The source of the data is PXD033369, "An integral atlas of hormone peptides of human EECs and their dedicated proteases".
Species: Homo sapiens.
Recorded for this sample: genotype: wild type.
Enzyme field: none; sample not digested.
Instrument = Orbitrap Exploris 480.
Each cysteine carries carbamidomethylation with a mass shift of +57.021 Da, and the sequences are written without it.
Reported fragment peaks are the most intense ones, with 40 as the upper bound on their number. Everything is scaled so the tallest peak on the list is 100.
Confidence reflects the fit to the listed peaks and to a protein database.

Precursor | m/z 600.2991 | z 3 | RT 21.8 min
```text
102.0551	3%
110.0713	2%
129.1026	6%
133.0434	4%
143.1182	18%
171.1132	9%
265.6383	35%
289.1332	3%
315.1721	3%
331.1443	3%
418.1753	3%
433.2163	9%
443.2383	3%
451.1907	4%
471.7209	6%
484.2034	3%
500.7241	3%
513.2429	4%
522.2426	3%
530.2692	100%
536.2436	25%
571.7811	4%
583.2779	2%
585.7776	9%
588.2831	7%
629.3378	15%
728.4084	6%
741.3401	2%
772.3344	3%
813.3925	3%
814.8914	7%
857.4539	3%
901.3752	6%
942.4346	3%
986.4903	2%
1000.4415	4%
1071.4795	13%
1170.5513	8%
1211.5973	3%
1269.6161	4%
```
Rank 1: AVCKEPQEEVVPGGGRS
Probability: 0.99
Mods: only the fixed ones | Formula: C74H123N23O27S | Error: +4.2 ppm | Backbone bonds with an ion: 9 of 16 | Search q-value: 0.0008 | Species: Homo sapiens | Observed mass: 1797.875 Da
Fragment matches:
```text
102.0551	3% = imm(E)
110.0713	2% = unknown
129.1026	6% = unknown
133.0434	4% = imm(C(cam))
143.1182	18% = a2
171.1132	9% = b2
265.6383	35% = y6++
289.1332	3% = internal CK
315.1721	3% = y7++
331.1443	3% = b3
418.1753	3% = internal CKE
433.2163	9% = y5
443.2383	3% = unknown
451.1907	4% = unknown
471.7209	6% = b8++
484.2034	3% = internal EPQE
500.7241	3% = unknown
513.2429	4% = y6-NH3
522.2426	3% = unknown
530.2692	100% = y6
536.2436	25% = b9++
571.7811	4% = unknown
583.2779	2% = internal PQEEV
585.7776	9% = b10++
588.2831	7% = b5
629.3378	15% = y7
728.4084	6% = y8
741.3401	2% = unknown
772.3344	3% = unknown
813.3925	3% = b7
814.8914	7% = y15++
857.4539	3% = y9
901.3752	6% = unknown
942.4346	3% = b8
986.4903	2% = y10
1000.4415	4% = unknown
1071.4795	13% = b9
1170.5513	8% = b10
1211.5973	3% = y12
1269.6161	4% = b11
```